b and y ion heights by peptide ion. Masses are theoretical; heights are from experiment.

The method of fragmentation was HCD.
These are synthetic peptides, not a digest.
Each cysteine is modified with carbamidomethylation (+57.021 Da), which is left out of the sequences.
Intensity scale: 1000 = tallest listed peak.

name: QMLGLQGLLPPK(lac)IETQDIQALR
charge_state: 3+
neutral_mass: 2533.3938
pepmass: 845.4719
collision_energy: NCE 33
data:
- [175.12, 215, "y1"]
- [260.11, 37, "b2"]
- [288.20, 50, "y2"]
- [359.24, 76, "y3"]
- [373.19, 32, "b3"]
- [430.21, 54, "b4"]
- [487.30, 113, "y4"]
- [543.30, 89, "b5"]
- [600.38, 261, "y5"]
- [671.35, 34, "b6"]
- [693.88, 12, "y11 2+"]
- [715.41, 176, "y6"]
- [728.38, 104, "b7"]
- [742.41, 201, "y12 2+"]
- [790.94, 1000, "y13 2+"]
- [841.46, 138, "b8"]
- [843.47, 150, "y7"]
- [944.52, 302, "y8"]
- [954.54, 107, "b9"]
- [1073.56, 467, "y9"]
- [1186.64, 407, "y10"]
- [1348.77, 11, "b12"]
- [1386.76, 90, "y11"]
- [1483.81, 189, "y12"]
- [1580.86, 185, "y13"]

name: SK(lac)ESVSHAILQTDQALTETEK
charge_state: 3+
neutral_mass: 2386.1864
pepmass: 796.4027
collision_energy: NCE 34
data:
- [147.11, 402, "y1"]
- [209.10, 78, "b3 2+"]
- [276.16, 123, "y2"]
- [288.16, 898, "b2"]
- [377.20, 482, "y3"]
- [414.20, 543, "b7 2+"]
- [417.20, 344, "b3"]
- [449.72, 720, "b8 2+"]
- [504.23, 58, "b4"]
- [506.25, 290, "y4"]
- [607.29, 855, "y5"]
- [720.38, 596, "y6"]
- [791.41, 561, "y7"]
- [827.39, 177, "b7"]
- [849.44, 81, "y15 2+"]
- [898.43, 715, "b8"]
- [919.47, 368, "y8"]
- [1011.51, 1000, "b9"]
- [1034.50, 424, "y9"]
- [1050.53, 189, "y19 2+"]
- [1124.59, 474, "b10"]
- [1135.55, 767, "y10"]
- [1252.65, 475, "b11"]
- [1263.61, 493, "y11"]
- [1376.69, 337, "y12"]
- [1468.73, 98, "b13"]
- [1489.77, 110, "y13"]

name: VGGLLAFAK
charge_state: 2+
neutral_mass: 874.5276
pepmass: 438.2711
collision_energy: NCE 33
data:
- [147.11, 560, "y1"]
- [157.10, 341, "b2"]
- [214.12, 246, "b3"]
- [218.15, 273, "y2"]
- [275.17, 248, "y5 2+"]
- [327.20, 17, "b4"]
- [365.22, 473, "y3"]
- [436.26, 447, "y4"]
- [549.34, 336, "y5"]
- [662.42, 37, "y6"]
- [719.45, 242, "y7"]
- [776.47, 1000, "y8"]

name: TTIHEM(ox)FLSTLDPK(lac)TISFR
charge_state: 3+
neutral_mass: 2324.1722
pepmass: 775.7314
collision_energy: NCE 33
data:
- [175.12, 71, "y1"]
- [203.10, 18, "b2"]
- [322.19, 35, "y2"]
- [365.17, 14, "b6 2+"]
- [409.22, 121, "y3"]
- [412.24, 17, "y6 2+"]
- [438.70, 18, "b7 2+"]
- [453.25, 65, "b4"]
- [460.76, 502, "y7 2+"]
- [495.24, 40, "b8 2+"]
- [518.28, 17, "y8 2+"]
- [522.30, 91, "y4"]
- [538.76, 25, "b9 2+"]
- [582.29, 80, "b5"]
- [623.35, 260, "y5"]
- [729.32, 122, "b6"]
- [823.47, 119, "y6"]
- [876.39, 234, "b7"]
- [920.52, 1000, "y7"]
- [989.48, 156, "b8"]
- [1035.55, 265, "y8"]
- [1076.51, 40, "b9"]
- [1148.63, 51, "y9"]
- [1177.56, 21, "b10"]
- [1249.68, 25, "y10"]
- [1336.71, 43, "y11"]
- [1405.67, 56, "b12"]

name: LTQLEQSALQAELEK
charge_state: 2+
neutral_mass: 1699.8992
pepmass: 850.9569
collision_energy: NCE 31
data:
- [147.11, 372, "y1"]
- [215.14, 305, "b2"]
- [276.16, 327, "y2"]
- [343.20, 870, "b3"]
- [389.24, 372, "y3"]
- [451.25, 57, "y8 2+"]
- [456.28, 219, "b4"]
- [518.28, 375, "y4"]
- [585.32, 207, "b5"]
- [589.32, 619, "y5"]
- [623.32, 5, "y11 2+"]
- [713.38, 108, "b6"]
- [717.38, 496, "y6"]
- [743.89, 37, "y13 2+"]
- [794.41, 28, "y14 2+"]
- [800.41, 104, "b7"]
- [830.46, 330, "y7"]
- [871.45, 40, "b8"]
- [901.50, 482, "y8"]
- [988.53, 1000, "y9"]
- [1116.59, 627, "y10"]
- [1183.63, 13, "b11"]
- [1245.63, 750, "y11"]
- [1358.72, 579, "y12"]

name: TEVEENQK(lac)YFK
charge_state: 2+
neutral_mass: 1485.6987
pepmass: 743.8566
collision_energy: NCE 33
data:
- [147.11, 298, "y1"]
- [231.10, 1000, "b2"]
- [294.18, 142, "y2"]
- [330.17, 197, "b3"]
- [457.24, 207, "y3"]
- [459.21, 30, "b4"]
- [657.36, 144, "y4"]
- [785.42, 85, "y5"]
- [899.46, 192, "y6"]
- [1028.50, 373, "y7"]
- [1157.55, 411, "y8"]
- [1256.62, 377, "y9"]

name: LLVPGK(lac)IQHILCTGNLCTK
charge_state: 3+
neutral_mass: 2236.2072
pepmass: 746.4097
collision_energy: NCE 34
data:
- [147.11, 129, "y1"]
- [227.18, 1000, "b2"]
- [248.16, 88, "y2"]
- [326.24, 57, "b3"]
- [408.19, 22, "y3"]
- [953.42, 46, "y8"]
- [1006.03, 45, "y17 2+"]

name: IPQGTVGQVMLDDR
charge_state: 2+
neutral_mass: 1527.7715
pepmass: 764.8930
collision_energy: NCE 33
data:
- [175.12, 465, "y1"]
- [211.14, 135, "b2"]
- [290.15, 510, "y2"]
- [339.20, 55, "b3"]
- [396.22, 52, "b4"]
- [405.17, 88, "y3"]
- [497.27, 43, "b5"]
- [516.76, 9, "y9 2+"]
- [518.26, 99, "y4"]
- [596.34, 27, "b6"]
- [649.30, 206, "y5"]
- [659.82, 34, "y12 2+"]
- [708.35, 717, "y13 2+"]
- [781.42, 21, "b8"]
- [876.42, 119, "y7"]
- [880.49, 24, "b9"]
- [933.45, 882, "y8"]
- [1011.53, 23, "b10"]
- [1032.51, 403, "y9"]
- [1133.56, 219, "y10"]
- [1190.58, 1000, "y11"]
- [1239.64, 15, "b12"]
- [1318.64, 400, "y12"]
- [1415.69, 84, "y13"]

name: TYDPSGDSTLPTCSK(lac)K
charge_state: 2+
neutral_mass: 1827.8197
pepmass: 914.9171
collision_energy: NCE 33
data:
- [147.11, 390, "y1"]
- [265.12, 820, "b2"]
- [347.23, 759, "y2"]
- [380.15, 1000, "b3"]
- [434.26, 850, "y3"]
- [604.79, 130, "y10 2+"]
- [924.36, 161, "b9"]
- [1037.44, 196, "b10"]
- [1265.60, 615, "y11"]

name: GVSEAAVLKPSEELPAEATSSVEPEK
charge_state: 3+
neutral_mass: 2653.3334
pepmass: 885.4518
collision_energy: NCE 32
data:
- [147.11, 134, "y1"]
- [187.11, 23, "y3 2+"]
- [276.16, 108, "y2"]
- [373.21, 1000, "y3"]
- [388.20, 50, "y7 2+"]
- [428.25, 261, "b9 2+"]
- [444.21, 623, "b5"]
- [474.24, 6, "y9 2+"]
- [502.25, 220, "y4"]
- [515.25, 451, "b6"]
- [584.81, 46, "b12 2+"]
- [601.32, 130, "y5"]
- [614.31, 568, "b7"]
- [622.80, 640, "y12 2+"]
- [649.34, 75, "b13 2+"]
- [679.35, 60, "y13 2+"]
- [688.35, 82, "y6"]
- [727.40, 389, "b8"]
- [754.40, 14, "b15 2+"]
- [775.38, 209, "y7"]
- [854.44, 23, "b17 2+"]
- [876.43, 464, "y8"]
- [900.43, 98, "y17 2+"]
- [947.47, 224, "y9"]
- [952.55, 28, "b10"]
- [1021.02, 53, "y19 2+"]
- [1039.58, 14, "b11"]
- [1070.55, 193, "y20 2+"]
- [1076.51, 281, "y10"]
- [1141.57, 30, "b23 2+"]
- [1147.55, 167, "y11"]
- [1168.62, 48, "b12"]
- [1244.60, 853, "y12"]
- [1249.63, 51, "y24 2+"]
- [1297.66, 199, "b13"]
- [1357.68, 26, "y13"]
- [1410.75, 363, "b14"]
- [1799.85, 11, "y17"]

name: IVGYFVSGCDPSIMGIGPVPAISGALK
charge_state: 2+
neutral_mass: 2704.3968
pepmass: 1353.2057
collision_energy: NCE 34
data:
- [147.11, 147, "y1"]
- [213.16, 146, "b2"]
- [260.20, 85, "y2"]
- [270.18, 255, "b3"]
- [388.26, 141, "y4"]
- [475.29, 343, "y5"]
- [588.37, 161, "y6"]
- [756.46, 1000, "y8"]
- [952.58, 128, "y10"]
- [1009.60, 546, "y11"]
- [1122.69, 83, "y12"]
- [1179.71, 296, "y13"]
- [1310.75, 159, "y14"]